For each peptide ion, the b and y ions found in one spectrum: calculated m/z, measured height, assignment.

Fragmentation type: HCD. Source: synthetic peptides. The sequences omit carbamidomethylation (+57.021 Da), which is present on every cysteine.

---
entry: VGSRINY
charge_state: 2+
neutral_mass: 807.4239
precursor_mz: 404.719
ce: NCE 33
peak_mz: [157.097,182.081,296.124,400.230,513.314,565.309,627.357,652.341,709.363]
height: [6,11,3,8,2,2,12,19,100]
label: ["b2","y1","y2","b4","b5","y4","b6","y5","y6"]

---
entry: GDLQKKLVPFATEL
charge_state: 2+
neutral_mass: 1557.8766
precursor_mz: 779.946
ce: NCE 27
peak_mz: [132.102,261.145,286.140,362.192,414.198,433.229,542.293,563.835,580.298,599.353,637.379,649.877,670.388,677.350,693.921,714.398,776.419,783.472,882.541,979.594,1017.598,1126.662,1145.693,1197.699,1273.751,1298.747]
height: [2,9,13,14,10,5,3,9,2,20,2,31,10,85,12,54,9,21,100,3,7,11,9,21,2,9]
label: ["y1","y2","b3","y3","b4","y4","b5","b10++","y5","b11++","y11++","b12++","b6","y6","y12++","b13++","y7","b7","b8","b9","y9","b10","y10","b11","y11","b12"]

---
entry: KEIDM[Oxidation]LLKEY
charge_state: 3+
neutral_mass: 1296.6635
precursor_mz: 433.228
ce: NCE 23
peak_mz: [182.081,258.145,276.655,311.124,317.149,333.197,371.229,406.715,439.219,486.256,552.303,558.802,633.291,665.387,746.375,859.459]
height: [50,3,6,4,37,5,18,6,42,56,100,37,74,35,24,10]
label: ["y1","b2","y4++","y2","b5++","y5++","b3","y6++","y3","b4","y4","b9++","b5","y5","b6","b7"]

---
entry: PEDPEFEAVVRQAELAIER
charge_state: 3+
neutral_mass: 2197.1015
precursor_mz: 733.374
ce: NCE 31
peak_mz: [175.119,209.126,227.103,342.130,543.307,568.225,592.841,601.367,642.375,677.894,715.293,742.415,801.446,815.949,880.471,928.997,929.505,986.510,1051.032]
height: [5,5,23,41,1,2,2,2,2,10,1,8,1,13,7,100,95,48,20]
label: ["y1","y3++","b2","b3","y9++","b5","y10++","y5","y11++","y12++","b6","y13++","y7","y14++","y15++","y16++","y8","y17++","y18++"]

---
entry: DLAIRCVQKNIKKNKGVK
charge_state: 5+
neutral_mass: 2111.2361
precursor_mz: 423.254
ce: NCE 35
peak_mz: [147.113,229.118,246.181,273.174,303.203,305.543,337.221,343.557,386.256,401.269,413.239,414.723,431.298,457.811,514.832,523.308,545.341,567.342,569.341,578.880,605.037,628.716,642.909,673.436,801.531,1028.657]
height: [100,44,13,7,32,1,8,4,4,14,1,3,15,11,32,6,39,18,6,38,13,10,4,27,11,4]
label: ["y1","b2","y2","y5++","y3","y8+++","y6++","y9+++","y10+++","y7++","b4","b7++","y4","y8++","y9++","b13+++","y5","y14+++","b5","y10++","y15+++","y16+++","y11++","y6","y7","y9"]